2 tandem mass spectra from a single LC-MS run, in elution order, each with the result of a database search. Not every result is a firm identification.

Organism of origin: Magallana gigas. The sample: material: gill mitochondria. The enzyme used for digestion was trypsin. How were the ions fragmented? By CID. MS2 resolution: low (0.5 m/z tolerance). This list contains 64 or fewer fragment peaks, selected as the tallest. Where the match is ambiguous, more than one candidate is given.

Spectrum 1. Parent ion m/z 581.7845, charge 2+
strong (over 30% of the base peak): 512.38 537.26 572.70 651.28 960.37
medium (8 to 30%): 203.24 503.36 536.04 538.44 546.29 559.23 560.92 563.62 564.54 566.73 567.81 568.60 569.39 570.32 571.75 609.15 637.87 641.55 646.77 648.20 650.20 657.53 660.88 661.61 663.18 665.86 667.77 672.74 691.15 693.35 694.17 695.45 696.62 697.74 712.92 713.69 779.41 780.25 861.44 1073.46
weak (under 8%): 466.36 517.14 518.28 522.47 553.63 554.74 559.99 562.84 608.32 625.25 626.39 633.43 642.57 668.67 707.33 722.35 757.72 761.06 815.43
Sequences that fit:
1. GFSDDEPLVIA (80%)
Fragment matches:
* 203.24 = y2
* 512.38 = y5
* 572.70 = p-H2O^2+
* 641.55 = y6
* 651.28 = b6
* 861.44 = b8
* 960.37 = b9
* 1073.46 = b10

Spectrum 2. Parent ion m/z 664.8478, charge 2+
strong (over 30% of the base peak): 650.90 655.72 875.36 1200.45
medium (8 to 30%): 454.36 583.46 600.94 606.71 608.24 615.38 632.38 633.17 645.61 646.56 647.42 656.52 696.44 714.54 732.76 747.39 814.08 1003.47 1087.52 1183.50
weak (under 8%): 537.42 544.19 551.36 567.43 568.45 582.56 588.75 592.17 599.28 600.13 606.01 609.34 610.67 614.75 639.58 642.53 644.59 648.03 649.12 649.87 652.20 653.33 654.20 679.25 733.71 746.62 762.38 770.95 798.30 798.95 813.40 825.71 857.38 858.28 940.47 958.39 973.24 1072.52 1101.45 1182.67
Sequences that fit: unassigned